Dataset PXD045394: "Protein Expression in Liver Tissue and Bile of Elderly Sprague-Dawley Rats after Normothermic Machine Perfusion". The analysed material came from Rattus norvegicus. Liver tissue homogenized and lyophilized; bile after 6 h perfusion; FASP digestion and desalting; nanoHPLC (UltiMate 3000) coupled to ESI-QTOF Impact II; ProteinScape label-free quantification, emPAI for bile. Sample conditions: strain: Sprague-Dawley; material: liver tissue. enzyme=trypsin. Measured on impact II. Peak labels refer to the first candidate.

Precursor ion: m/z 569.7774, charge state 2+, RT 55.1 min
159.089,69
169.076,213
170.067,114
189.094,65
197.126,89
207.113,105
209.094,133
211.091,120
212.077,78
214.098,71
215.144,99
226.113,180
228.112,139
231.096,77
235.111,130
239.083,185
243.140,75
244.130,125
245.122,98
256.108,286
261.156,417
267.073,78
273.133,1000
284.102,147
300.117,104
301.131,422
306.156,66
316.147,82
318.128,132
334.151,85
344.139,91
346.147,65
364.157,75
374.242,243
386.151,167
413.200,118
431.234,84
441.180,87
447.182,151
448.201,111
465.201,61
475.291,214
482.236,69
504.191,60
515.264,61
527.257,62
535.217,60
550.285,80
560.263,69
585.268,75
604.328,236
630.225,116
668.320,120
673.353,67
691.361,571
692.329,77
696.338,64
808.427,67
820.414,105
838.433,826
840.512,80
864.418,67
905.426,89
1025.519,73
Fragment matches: 159.089 W immonium, 207.113 internal-FS-CO, 231.096 internal-ET, 235.111 internal-FS, 244.130 y2-NH3, 261.156 y2, 273.133 a2, 284.102 b2-NH3, 300.117 internal-SET-H2O, 301.131 b2, 318.128 internal-SET, 374.242 y3, 448.201 b3, 465.201 internal-FSET, 475.291 y4, 604.328 y5, 673.353 y6-H2O, 691.361 y6, 820.414 y7-H2O, 838.433 y7
Leading candidate: NWFSETLNK (99%)
Molecular formula: C52H75N13O16
Monoisotopic mass: 1137.5455 Da
Precursor error: -4.6 ppm
Protein: Apolipoprotein C-I (Apoc1, P19939)
Protein positions: 70-78
Protein's organism: Rattus norvegicus
Neutral mass: 1137.540 Da
Order not shown by the fragments: N1-W2, N8-K9